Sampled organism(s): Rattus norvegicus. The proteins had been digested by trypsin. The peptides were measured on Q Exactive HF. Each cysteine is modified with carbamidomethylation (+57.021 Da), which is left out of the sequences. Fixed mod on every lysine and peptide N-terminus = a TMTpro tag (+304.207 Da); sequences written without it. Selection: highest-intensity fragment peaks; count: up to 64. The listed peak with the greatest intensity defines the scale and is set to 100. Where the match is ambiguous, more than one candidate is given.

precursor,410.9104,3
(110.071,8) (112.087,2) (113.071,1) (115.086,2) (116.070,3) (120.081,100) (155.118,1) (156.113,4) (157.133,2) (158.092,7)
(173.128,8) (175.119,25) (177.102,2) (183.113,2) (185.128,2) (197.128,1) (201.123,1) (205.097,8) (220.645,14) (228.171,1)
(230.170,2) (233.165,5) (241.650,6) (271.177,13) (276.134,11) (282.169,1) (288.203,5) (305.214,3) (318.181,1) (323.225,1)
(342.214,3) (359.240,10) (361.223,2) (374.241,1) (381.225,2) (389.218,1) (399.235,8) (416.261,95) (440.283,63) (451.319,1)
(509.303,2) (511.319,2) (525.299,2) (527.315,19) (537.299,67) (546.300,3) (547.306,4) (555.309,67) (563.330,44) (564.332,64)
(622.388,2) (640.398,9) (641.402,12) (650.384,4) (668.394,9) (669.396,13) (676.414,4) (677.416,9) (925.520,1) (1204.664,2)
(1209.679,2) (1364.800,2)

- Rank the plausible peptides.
  YSLFGALR
P(correct): 0.99

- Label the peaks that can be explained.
  immonium F at 120.08 | y4 at 416.26 | b2 at 555.31 | b2-H2O at 537.30 | a1 at 440.28 | y5 at 563.33 | y1 at 175.12 | a2 at 527.32 | y2-NH3 at 271.18 | int. FGA at 276.13 | y3 at 359.24 | a3 at 640.40 | b3 at 668.39 | int. FG at 205.10 | int. SL-CO at 173.13 | y4-NH3 at 399.24 | y1-NH3 at 158.09 | y2 at 288.20 | b3-H2O at 650.38 | y6 at 676.41 | y3-NH3 at 342.21 | whole tag at 305.21 | y5-NH3 at 546.30 | int. AL-CO at 157.13 | int. FG-CO at 177.10 | immonium R-NH3 at 112.09 | int. AL at 185.13 | int. SL-H2O at 183.11 | int. LFGA at 389.22 | y5++ at 282.17 | int. SL at 201.12 | int. LFG at 318.18

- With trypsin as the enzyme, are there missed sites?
  No site was missed.